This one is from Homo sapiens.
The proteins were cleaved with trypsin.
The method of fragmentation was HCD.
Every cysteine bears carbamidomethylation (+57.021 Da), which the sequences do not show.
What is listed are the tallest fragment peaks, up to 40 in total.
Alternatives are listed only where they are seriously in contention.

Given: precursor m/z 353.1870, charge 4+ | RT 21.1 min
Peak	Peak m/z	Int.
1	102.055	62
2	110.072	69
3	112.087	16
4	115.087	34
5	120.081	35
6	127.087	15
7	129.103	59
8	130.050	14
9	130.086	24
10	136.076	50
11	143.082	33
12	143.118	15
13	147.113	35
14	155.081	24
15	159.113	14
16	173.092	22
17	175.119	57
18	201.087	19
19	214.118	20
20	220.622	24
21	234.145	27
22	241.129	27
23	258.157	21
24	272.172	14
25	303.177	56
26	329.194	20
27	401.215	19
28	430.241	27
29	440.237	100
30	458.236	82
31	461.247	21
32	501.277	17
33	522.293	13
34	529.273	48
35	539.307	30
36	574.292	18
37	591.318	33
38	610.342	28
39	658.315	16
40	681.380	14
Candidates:
  TRAEAEAAAVHGAR	99%
PTMs: none
Error: +1.3 ppm
Intensity explained: 66%
Protein match: RNA-binding protein 26 (RBM26, Q5T8P6)
Location: 934-947
Measured neutral mass: 1408.719 Da
Fragment ions: 102.055 (immonium E), 110.072 (immonium H), 112.087 (immonium R-NH3), 115.087 (internal-AA-CO), 143.082 (internal-AA), 173.092 (internal-AE-CO), 175.119 (y1), 201.087 (internal-AE), 214.118 (internal-AAA), 220.622 (y4++), 241.129 (b2-NH3), 258.157 (b2), 303.177 (y3), 329.194 (b3), 430.241 (a4), 440.237 (y4), 458.236 (b4), 501.277 (a5), 529.273 (b5), 539.307 (y5), 610.342 (y6), 658.315 (b6), 681.380 (y7)